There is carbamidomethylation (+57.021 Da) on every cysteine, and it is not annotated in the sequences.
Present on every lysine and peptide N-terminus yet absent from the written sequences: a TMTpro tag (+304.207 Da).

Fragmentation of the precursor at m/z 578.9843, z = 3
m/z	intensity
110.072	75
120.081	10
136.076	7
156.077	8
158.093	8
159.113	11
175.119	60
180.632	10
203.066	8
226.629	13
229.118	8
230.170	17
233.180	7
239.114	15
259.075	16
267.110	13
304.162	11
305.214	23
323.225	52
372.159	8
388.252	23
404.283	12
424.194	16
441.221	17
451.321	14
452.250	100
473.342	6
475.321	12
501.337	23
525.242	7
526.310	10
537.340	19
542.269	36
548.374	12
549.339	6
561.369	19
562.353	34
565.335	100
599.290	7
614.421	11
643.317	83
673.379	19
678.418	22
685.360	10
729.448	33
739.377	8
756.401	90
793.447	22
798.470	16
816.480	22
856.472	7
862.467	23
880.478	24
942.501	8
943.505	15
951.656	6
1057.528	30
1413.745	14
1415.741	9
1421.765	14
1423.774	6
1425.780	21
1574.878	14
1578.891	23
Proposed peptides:
- M[+15.9949]LLDSVLTTHER: secure, 99%
PTMs: oxidation on M1; Precursor error: +0.2 ppm; Intensity explained: 65%; Species: Homo sapiens; Precursor neutral mass: 1733.931 Da; Residues whose order the peaks leave open: none
Fragment ions: 110.07 imm. H, 158.09 y1-NH3, 175.12 y1, 203.07 internal DS, 229.12 internal LD, 239.11 internal TH, 267.11 internal HE, 304.16 y2, 305.21 whole tag, 424.19 y3-NH3, 441.22 y3, 452.25 b1, 501.34 b2-CH4SO, 525.24 y4-NH3, 537.34 a2, 542.27 y4, 565.34 b2, 614.42 b3-CH4SO, 643.32 y5, 678.42 b3, 729.45 b4-CH4SO, 739.38 y6-NH3, 756.40 y6, 793.45 b4, 816.48 b5-CH4SO, 862.47 b5-H2O, 880.48 b5, 942.50 y8, 1057.53 y9

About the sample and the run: The sample derives from Homo sapiens. Proteins were digested with trypsin. Which instrument? Q Exactive HF-X. Note that fragments of known charge are reported as if singly charged.